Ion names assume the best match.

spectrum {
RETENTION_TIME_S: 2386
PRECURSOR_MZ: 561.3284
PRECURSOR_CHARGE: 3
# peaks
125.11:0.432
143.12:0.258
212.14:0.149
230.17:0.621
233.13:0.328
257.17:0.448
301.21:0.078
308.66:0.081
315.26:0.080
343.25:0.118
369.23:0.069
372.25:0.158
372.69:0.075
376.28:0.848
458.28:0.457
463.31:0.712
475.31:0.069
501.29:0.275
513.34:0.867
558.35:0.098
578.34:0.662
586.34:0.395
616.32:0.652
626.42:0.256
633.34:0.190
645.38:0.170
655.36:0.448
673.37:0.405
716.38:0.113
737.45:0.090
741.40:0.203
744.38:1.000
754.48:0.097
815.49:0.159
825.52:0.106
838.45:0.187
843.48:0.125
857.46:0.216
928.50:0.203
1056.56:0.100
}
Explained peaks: 376.28 [y1 +K(+229.16)], 513.34 [y2 +H], 257.17 [y2(2+)], 626.42 [y3 +I], 754.48 [y4 +Q], 825.52 [y5 +A], 301.21 [b1 +(+229.16)-A], 372.25 [b2 +A], 501.29 [b3 +E], 616.32 [b4 +D], 744.38 [b5 +Q], 857.46 [b6 +L], 928.50 [b7 +A], 1056.56 [b8 +Q], 737.45 [y4-17], 369.23 [y4-17(2+)], 716.38 [a5], 230.17 [cleaved tag]
Proposed sequence: (+229.16)-AAEDQLAQIHK(+229.16) (secure)
Calculated monoisotopic mass: 1680.9565 Da | Share of listed intensity explained: 52% | Cleavages seen: 10 of 10 | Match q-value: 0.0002 | Protein: GH01576p (msk, Q86NK4) | Measured neutral mass: 1680.963 Da | Order taken from the database: none

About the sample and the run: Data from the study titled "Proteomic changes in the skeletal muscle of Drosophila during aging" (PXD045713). The sample is from Drosophila melanogaster. The sample: run type: fraction series; strain: w1118; material: thorax (skeletal muscle), male; mixed conditions: age 1 week and 8 weeks; fraction: 11. Protein digestion was performed with trypsin. Tandem mass spectra were obtained on Orbitrap Fusion by means of HCD fragmentation.